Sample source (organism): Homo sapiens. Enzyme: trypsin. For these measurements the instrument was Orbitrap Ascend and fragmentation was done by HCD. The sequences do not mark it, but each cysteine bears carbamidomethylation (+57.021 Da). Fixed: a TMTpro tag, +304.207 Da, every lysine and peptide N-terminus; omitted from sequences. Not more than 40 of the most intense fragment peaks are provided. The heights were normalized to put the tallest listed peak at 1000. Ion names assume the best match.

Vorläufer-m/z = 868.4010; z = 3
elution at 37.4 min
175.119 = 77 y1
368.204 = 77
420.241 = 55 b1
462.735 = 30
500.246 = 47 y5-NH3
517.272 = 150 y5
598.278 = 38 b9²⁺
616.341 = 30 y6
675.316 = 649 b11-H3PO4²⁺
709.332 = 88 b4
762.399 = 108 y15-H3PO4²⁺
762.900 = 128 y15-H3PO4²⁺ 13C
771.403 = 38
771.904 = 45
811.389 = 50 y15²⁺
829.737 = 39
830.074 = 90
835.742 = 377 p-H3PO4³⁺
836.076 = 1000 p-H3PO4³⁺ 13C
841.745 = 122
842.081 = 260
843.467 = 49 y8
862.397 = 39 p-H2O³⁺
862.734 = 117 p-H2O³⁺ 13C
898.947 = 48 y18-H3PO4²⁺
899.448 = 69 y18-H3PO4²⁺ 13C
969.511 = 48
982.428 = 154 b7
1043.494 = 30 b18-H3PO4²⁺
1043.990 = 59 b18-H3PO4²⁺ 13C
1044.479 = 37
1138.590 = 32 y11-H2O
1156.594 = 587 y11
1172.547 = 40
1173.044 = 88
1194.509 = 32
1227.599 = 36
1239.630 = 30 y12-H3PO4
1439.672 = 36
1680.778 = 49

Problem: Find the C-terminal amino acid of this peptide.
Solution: R (arginine).

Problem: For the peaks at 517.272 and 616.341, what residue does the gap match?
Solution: The separation is 99.069, consistent with valine (V) at residue mass 99.068.

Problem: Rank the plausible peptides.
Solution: DSSDSADGRAT[+79.9663]PSENLVPSSAR [99%]